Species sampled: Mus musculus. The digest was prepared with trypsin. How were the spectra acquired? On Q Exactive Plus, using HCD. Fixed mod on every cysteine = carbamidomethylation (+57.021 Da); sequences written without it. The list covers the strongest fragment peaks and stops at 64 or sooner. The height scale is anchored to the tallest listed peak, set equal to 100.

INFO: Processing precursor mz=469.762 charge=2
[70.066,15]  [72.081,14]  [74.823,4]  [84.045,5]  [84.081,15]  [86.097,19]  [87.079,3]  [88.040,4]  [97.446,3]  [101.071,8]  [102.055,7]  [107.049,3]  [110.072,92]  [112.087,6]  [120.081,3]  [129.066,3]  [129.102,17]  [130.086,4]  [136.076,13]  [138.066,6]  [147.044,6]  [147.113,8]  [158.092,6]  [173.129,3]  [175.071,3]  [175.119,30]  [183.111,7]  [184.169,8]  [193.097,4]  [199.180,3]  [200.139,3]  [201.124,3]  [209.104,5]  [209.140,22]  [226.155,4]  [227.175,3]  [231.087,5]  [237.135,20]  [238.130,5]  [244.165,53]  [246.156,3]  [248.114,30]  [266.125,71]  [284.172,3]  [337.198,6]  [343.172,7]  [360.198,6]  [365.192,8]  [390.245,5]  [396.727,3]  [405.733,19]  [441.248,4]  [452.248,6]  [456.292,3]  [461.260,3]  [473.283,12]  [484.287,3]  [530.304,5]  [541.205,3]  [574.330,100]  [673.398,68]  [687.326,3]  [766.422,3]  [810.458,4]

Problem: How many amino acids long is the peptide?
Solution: It has 9 residues.

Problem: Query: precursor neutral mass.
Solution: The expression (m/z − 1.00728) × 2 evaluates to 937.509 Da.

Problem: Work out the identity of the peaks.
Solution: y1 +R = 175.119; y2 +A = 246.156; y3 +N = 360.198; y4 +I = 473.283; y5 +T = 574.330; y6 +V = 673.398; y7 +H = 810.458; y7²⁺ = 405.733; y8²⁺ +A = 441.248; b2 +GA = 129.066; b3 +H = 266.125; b4 +V = 365.192; y1-NH3 = 158.092; y3-NH3 = 343.172; y7-H2O²⁺ = 396.727; b3-H2O = 248.114; a2 = 101.071; a3 = 238.130; a4 = 337.198; internal-VT-CO = 173.129; internal-VT-H2O = 183.111; internal-VT = 201.124; internal-AH = 209.104; internal-HV-CO = 209.140; internal-HV = 237.135; V immonium = 72.081; L/I immonium = 86.097; H immonium = 110.072; R-NH3 immonium = 112.087

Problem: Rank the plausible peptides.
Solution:
1) GAHVTINAR (very high)

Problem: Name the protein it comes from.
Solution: Drebrin-like protein (Dbnl, Q62418), residues 110 to 118.

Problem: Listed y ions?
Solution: y1, y2, y3, y4, y5, y6, y7 and y8.

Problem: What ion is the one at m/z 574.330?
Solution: That's y5 at m/z 574.330, in other words the last 5 residues (TINAR), charge 1+.

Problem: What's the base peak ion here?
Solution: m/z 574.330 is assigned as y5, that is, the last 5 residues (TINAR), charge 1+.